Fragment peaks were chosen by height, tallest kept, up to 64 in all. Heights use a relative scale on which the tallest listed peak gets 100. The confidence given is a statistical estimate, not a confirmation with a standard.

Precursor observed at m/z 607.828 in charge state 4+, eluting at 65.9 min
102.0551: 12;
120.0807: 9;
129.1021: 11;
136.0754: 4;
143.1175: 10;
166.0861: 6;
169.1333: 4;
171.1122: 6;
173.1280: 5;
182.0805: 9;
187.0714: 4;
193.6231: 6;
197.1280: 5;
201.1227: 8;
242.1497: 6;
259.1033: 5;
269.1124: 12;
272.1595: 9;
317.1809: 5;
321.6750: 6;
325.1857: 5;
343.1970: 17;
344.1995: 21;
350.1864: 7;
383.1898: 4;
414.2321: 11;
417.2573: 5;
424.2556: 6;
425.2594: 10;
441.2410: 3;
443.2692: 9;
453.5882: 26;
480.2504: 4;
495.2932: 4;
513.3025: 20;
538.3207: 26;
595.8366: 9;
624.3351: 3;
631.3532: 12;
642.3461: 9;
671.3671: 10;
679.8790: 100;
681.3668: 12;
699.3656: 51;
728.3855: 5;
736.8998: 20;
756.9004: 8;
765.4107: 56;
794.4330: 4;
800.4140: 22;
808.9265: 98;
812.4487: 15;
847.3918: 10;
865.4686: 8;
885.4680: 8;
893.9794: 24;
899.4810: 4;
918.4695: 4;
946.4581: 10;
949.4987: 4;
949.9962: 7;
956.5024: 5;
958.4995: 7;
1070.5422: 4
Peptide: KTSPVEGLSGNPADLEKRRQVF
Match confidence: firm, 99%
Modified residues: none
Monoisotopic mass: 2427.2870 Da
Share of listed intensity explained: 81%
Cleavages seen: 14 of 21
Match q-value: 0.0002
Species: Homo sapiens
Measured neutral mass: 2427.283 Da
Stretches of unproven order: K1-S3, L15-E16, K17-V21
Marked peaks: 166.0861 is y1; 417.2573 is y6 2+; 538.3207 is y8 2+; 595.8366 is y9 2+; 631.3532 is y10 2+; 679.8790 is y11 2+; 453.5882 is y11 3+; 736.8998 is y12 2+; 765.4107 is y13 2+; 808.9265 is y14 2+; 865.4686 is y15 2+; 893.9794 is y16 2+; 958.4995 is y17 2+; 317.1809 is b3; 414.2321 is b4; 513.3025 is b5; 642.3461 is b6; 321.6750 is b6 2+; 699.3656 is b7; 350.1864 is b7 2+; 812.4487 is b8; 899.4810 is b9; 956.5024 is b10; 1070.5422 is b11; 671.3671 is y11-NH3 2+; 728.3855 is y12-NH3 2+; 756.9004 is y13-NH3 2+; 800.4140 is y14-NH3 2+; 885.4680 is y16-NH3 2+; 949.4987 is y17-H2O 2+; 949.9962 is y17-NH3 2+; 495.2932 is b5-H2O; 624.3351 is b6-H2O; 794.4330 is b8-H2O; 441.2410 is b9-H2O 2+; 143.1175 is internal GL-CO; 169.1333 is internal PV-CO; 171.1122 is internal GL; 173.1280 is internal LS-CO; 187.0714 is internal EG; 197.1280 is internal PV; 201.1227 is internal LS; 259.1033 is internal SGN; 383.1898 is internal PVEG; 102.0551 is imm. E; 120.0807 is imm. F

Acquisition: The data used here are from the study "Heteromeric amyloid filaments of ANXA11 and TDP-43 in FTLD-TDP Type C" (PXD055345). Species of origin: Homo sapiens. Recorded for this sample: material: prefrontal cortex, sarkosyl-insoluble filament extract; clinical group: FTLD-TDP type C; extract: sarkosyl-insoluble, chymotrypsin digest; fraction: 1. Protease for the digest: chymotrypsin. For these measurements the instrument was Q Exactive Plus and fragmentation was done by HCD.